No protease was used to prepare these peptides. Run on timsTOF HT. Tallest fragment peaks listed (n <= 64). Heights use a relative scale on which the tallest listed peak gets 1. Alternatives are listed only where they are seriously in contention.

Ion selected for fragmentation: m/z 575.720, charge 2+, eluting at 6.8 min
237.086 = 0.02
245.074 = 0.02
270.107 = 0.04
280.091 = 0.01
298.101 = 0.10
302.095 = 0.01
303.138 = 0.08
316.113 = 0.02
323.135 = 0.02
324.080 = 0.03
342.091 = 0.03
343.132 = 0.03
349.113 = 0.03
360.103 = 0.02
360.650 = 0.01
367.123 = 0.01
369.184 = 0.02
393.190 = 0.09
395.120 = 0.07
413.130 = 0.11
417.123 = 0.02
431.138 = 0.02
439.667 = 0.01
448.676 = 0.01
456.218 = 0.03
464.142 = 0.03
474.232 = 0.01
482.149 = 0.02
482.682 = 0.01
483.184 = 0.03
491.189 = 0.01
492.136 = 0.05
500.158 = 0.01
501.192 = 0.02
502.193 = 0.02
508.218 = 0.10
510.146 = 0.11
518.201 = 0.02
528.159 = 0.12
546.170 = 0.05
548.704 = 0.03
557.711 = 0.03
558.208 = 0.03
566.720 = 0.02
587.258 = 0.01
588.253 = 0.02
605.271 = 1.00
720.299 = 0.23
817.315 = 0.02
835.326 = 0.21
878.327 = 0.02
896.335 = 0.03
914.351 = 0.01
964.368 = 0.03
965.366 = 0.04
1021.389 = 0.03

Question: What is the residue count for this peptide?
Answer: The peptide has 10 residues.

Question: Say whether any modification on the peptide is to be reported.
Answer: No modification to report.

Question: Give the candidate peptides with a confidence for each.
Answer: EGEDDPDRSM - high

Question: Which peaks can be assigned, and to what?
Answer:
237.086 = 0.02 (y2)
245.074 = 0.02 (?)
270.107 = 0.04 (?)
280.091 = 0.01 (?)
298.101 = 0.10 (b3-H2O)
302.095 = 0.01 (int(GED))
303.138 = 0.08 (y5++)
316.113 = 0.02 (b3)
323.135 = 0.02 (?)
324.080 = 0.03 (?)
342.091 = 0.03 (int(EDD-H2O))
343.132 = 0.03 (?)
349.113 = 0.03 (?)
360.103 = 0.02 (int(EDD))
360.650 = 0.01 (y6++)
367.123 = 0.01 (?)
369.184 = 0.02 (int(PDR))
393.190 = 0.09 (y3)
395.120 = 0.07 (?)
413.130 = 0.11 (b4-H2O)
417.123 = 0.02 (int(GEDD))
431.138 = 0.02 (b4)
439.667 = 0.01 (?)
448.676 = 0.01 (b8-H2O++)
456.218 = 0.03 (int(PDRS))
464.142 = 0.03 (?)
474.232 = 0.01 (?)
482.149 = 0.02 (?)
482.682 = 0.01 (y8++)
483.184 = 0.03 (?)
491.189 = 0.01 (y4-NH3)
492.136 = 0.05 (?)
500.158 = 0.01 (?)
501.192 = 0.02 (b9++)
502.193 = 0.02 (y9-H2O++)
508.218 = 0.10 (y4)
510.146 = 0.11 (?)
518.201 = 0.02 (?)
528.159 = 0.12 (b5-H2O)
546.170 = 0.05 (b5)
548.704 = 0.03 (?)
557.711 = 0.03 (?)
558.208 = 0.03 (?)
566.720 = 0.02 (precursor-H2O++)
587.258 = 0.01 (y5-H2O)
588.253 = 0.02 (y5-NH3)
605.271 = 1.00 (y5)
720.299 = 0.23 (y6)
817.315 = 0.02 (y7-H2O)
835.326 = 0.21 (y7)
878.327 = 0.02 (?)
896.335 = 0.03 (b8-H2O)
914.351 = 0.01 (b8)
964.368 = 0.03 (y8)
965.366 = 0.04 (?)
1021.389 = 0.03 (y9)

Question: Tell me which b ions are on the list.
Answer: b3, b4, b5, b8 and b9.

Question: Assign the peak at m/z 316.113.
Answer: The annotation at m/z 316.113 is b3, which stands for the first 3 residues (EGE), charge 1+.

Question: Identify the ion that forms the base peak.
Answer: The signal at m/z 605.271 is annotated y5: the last 5 residues (PDRSM), charge 1+.